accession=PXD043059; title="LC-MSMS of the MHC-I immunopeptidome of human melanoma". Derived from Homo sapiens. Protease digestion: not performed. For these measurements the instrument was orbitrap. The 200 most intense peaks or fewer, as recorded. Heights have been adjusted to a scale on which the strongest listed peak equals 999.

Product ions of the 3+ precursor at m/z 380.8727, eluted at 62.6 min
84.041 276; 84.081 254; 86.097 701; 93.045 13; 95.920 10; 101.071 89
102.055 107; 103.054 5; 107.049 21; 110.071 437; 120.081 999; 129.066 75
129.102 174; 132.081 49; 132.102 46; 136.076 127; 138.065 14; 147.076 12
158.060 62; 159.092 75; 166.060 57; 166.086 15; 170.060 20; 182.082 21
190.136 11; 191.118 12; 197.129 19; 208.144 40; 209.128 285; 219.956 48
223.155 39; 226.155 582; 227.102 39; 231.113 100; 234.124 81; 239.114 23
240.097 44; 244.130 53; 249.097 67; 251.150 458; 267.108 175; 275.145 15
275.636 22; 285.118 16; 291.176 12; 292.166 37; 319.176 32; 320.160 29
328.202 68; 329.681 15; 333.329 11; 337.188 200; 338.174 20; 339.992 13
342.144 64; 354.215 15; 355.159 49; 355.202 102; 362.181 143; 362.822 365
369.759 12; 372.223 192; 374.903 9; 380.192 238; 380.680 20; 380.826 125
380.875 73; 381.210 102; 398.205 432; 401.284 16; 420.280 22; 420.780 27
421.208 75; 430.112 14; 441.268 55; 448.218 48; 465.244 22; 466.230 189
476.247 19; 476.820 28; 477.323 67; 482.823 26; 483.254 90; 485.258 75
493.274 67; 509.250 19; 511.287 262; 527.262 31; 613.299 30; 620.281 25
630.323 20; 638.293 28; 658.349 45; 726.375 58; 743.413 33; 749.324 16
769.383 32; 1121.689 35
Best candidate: KPEQFLHEL [very strong, 99%]
PTMs: none
Theoretical neutral mass: 1139.5975 Da
Share of listed intensity explained: 67%
Bonds covered: 6 of 8
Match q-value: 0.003
From protein: Formin-1 (FMN1, Q68DA7)
Species: Homo sapiens
Residues the ladder does not order: K1-P2, H7-E8
Ions assigned: 84.081 is imm K-17, 86.097 is imm L/I, 101.071 is imm Q, 102.055 is imm E, 110.071 is imm H, 120.081 is imm F, 132.102 is y1, 208.144 is b2-18, 209.128 is b2-17, 223.155 is int. LH-28, 226.155 is b2, 227.102 is int. PE, 239.114 is int. HE-28, 249.097 is int. HE-18, 251.150 is int. LH, 267.108 is int. HE, 329.681 is y5^2, 337.188 is b3-18, 338.174 is b3-17, 355.159 is int. PEQ, 355.202 is b3, 380.192 is y3-18, 380.875 is prec^3, 381.210 is prec^3 isotope, 398.205 is y3, 465.244 is b4-18, 466.230 is b4-17, 483.254 is b4, 493.274 is y4-18, 511.287 is y4, 527.262 is int. FLHE, 613.299 is b5-17, 630.323 is b5, 658.349 is y5, 726.375 is b6-17, 743.413 is b6, 769.383 is y6-17